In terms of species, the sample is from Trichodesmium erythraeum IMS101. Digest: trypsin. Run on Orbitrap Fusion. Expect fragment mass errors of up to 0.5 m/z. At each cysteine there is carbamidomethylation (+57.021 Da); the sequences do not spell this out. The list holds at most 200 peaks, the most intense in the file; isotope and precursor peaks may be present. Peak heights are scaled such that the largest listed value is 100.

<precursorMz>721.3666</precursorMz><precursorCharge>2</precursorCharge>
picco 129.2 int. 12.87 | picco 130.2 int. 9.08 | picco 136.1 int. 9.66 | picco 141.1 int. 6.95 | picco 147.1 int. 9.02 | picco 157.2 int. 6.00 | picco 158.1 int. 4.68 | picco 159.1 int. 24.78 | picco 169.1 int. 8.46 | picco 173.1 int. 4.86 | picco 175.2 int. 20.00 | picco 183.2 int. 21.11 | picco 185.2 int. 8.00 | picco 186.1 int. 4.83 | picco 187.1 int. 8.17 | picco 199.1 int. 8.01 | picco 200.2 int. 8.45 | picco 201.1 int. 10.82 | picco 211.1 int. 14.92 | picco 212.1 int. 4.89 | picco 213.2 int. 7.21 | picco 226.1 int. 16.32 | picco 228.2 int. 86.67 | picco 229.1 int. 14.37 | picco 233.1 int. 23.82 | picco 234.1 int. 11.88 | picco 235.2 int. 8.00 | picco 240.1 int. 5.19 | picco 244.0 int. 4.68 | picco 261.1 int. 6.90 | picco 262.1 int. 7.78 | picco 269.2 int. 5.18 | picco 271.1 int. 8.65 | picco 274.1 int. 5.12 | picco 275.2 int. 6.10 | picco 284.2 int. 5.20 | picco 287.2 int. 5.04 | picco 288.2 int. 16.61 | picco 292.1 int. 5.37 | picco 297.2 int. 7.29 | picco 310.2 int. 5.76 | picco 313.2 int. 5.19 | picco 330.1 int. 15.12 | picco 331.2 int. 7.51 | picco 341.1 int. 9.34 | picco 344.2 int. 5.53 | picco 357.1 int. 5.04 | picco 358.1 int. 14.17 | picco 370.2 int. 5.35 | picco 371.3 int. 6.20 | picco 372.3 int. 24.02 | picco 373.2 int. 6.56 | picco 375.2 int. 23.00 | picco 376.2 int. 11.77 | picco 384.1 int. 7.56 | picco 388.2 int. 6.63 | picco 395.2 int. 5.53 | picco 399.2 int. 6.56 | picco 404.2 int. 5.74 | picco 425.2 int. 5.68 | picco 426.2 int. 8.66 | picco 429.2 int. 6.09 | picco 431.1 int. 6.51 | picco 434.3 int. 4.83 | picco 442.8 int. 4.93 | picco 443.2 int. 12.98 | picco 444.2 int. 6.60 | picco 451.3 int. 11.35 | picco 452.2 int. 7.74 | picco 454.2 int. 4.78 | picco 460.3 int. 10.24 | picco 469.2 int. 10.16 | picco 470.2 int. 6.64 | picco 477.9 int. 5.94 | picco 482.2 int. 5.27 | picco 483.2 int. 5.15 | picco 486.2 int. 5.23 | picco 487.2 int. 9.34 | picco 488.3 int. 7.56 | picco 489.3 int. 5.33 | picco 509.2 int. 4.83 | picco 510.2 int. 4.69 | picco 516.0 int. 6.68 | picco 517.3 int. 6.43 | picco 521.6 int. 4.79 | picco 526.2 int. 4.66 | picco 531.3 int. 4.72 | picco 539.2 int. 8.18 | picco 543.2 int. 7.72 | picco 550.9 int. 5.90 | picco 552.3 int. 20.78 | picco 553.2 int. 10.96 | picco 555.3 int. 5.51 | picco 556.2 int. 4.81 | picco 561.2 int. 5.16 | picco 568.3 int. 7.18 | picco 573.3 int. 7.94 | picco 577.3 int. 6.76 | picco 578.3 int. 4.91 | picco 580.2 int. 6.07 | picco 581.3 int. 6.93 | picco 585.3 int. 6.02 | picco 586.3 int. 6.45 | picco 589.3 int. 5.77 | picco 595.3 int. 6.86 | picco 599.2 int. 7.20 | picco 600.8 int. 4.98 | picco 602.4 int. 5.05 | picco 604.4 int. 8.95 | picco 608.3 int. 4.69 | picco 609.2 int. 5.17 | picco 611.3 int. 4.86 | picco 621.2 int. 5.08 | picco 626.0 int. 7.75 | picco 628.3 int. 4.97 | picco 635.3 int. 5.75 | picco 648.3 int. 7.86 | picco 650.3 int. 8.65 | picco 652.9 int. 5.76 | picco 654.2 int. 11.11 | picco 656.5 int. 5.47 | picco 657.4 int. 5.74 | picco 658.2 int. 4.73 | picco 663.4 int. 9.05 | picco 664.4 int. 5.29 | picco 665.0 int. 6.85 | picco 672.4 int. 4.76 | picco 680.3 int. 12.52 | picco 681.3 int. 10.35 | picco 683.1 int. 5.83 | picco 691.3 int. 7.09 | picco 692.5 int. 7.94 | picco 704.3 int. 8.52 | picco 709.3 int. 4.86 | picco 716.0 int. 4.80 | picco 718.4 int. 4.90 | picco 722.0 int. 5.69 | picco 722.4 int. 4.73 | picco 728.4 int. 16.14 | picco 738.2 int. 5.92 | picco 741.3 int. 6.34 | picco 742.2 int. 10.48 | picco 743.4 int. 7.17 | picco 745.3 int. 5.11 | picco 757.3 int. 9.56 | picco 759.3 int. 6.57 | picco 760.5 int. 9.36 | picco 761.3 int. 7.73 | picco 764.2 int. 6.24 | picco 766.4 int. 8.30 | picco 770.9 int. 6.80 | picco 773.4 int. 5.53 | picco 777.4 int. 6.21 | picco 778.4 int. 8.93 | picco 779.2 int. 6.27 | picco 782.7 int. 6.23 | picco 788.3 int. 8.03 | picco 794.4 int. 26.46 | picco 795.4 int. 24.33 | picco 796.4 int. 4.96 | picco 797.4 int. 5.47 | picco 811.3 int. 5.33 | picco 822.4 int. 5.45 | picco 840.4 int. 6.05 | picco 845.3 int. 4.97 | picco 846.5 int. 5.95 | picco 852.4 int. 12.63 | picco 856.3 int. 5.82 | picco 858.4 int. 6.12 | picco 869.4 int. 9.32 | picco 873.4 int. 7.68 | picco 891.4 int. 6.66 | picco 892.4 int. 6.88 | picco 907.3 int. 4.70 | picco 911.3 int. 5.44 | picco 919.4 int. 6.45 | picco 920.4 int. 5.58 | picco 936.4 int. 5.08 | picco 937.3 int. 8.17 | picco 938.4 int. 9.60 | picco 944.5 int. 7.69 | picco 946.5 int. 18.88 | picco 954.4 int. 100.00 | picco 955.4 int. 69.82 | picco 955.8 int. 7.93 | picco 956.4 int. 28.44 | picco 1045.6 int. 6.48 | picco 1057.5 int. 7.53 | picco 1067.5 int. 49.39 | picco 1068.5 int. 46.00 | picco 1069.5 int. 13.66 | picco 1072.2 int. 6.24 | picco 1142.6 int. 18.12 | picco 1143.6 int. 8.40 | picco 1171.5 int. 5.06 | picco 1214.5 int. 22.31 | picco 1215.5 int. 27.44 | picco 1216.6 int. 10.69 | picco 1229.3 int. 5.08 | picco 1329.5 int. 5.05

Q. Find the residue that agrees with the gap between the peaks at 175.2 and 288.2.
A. The peaks are 113.0 apart, matching leucine or isoleucine (L/I) with residue mass 113.1.

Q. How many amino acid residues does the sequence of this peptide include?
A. Number of residues: 11.

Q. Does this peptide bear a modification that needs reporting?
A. No, none to report.

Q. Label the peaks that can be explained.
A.
175.2 → y1
288.2 → y2
451.3 → y3
552.3 → y4
680.3 → y5
794.4 → y6
954.4 → y7
1067.5 → y8
1214.5 → y9
228.2 → b2
375.2 → b3
648.3 → b5
271.1 → y2-NH3
663.4 → y5-NH3
777.4 → y6-NH3
936.4 → y7-H2O
211.1 → b2-NH3
357.1 → b3-H2O
358.1 → b3-NH3
873.4 → b7-NH3
200.2 → a2
460.3 → a4
136.1 → immonium Y
955.4 → y7 13C

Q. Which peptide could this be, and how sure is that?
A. LNFICNQTYIR
Estimated confidence: very high

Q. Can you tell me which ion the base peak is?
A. The ion at m/z 954.4 is y7, corresponding to the last 7 residues (CNQTYIR), charge 1+.

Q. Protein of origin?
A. Phosphoribosylformylglycinamidine synthase subunit PurQ (purQ, Q113W6), residues 108 to 118.

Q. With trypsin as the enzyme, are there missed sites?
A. Missed sites: 0.

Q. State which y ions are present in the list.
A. y1, y2, y3, y4, y5, y6, y7, y8 and y9.